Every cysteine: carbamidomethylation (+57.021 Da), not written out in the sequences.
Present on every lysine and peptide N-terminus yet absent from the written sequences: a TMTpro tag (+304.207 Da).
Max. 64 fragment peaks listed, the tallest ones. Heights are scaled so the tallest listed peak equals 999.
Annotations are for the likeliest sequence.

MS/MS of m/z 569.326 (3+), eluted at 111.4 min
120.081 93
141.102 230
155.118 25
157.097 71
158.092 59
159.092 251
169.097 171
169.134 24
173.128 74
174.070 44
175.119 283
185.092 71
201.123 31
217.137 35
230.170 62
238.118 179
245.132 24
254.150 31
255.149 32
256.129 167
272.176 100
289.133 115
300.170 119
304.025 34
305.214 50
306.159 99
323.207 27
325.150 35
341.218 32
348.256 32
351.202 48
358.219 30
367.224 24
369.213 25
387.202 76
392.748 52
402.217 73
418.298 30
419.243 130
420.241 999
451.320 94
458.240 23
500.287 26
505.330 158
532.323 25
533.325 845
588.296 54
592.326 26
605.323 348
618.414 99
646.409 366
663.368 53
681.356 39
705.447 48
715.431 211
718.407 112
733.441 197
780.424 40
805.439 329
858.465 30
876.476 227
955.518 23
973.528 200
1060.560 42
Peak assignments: y1 +R (175.119); y2 +M (306.159); y3 +L (419.243); y4 +W (605.323); y5 +I (718.407); y6 +S (805.439); y7 +A (876.476); y8 +P (973.528); y9 +S (1060.560); b1 +D (420.241); b2 +L (533.325); b3 +L (646.409); b4 +S (733.441); y1-17 (158.092); y2-17 (289.133); y3-17 (402.217); y4-17 (588.296); y7-18 (858.465); y8-18 (955.518); b4-18 (715.431); a2 (505.330); a3 (618.414); a4 (705.447); internal-PA-28 (141.102); internal-SP-28 (157.097); internal-PA (169.097); internal-LS-28 (173.128); internal-SP (185.092); internal-LS (201.123); internal-LM-28 (217.137); internal-SPA-18 (238.118); internal-LM (245.132); internal-SPA (256.129); internal-IW-28 (272.176); internal-IW (300.170); internal-LSPA (369.213); internal-SIW (387.202); internal-ASIW (458.240); internal-SIWL (500.287); imm. W (159.092); whole tag (305.214)
Best candidate: DLLSPASIWLMR [99%]
Mods: only the fixed ones
Backbone bonds with an ion: 11 of 11
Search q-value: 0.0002
From protein: UDP-glucuronosyltransferase 1A1 (Ugt1a1, Q64550)
Protein positions: 248-259
Protein's organism: Rattus norvegicus
Precursor neutral mass: 1704.956 Da

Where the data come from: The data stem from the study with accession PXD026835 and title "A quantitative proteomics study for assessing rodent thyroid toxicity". The sample was taken from Rattus norvegicus. Experimental condition: strain: Wistar (RjHan:WI), male; material: liver; fraction: 1. Protein digestion was performed with trypsin. Instrument and fragmentation method: Q Exactive HF, HCD.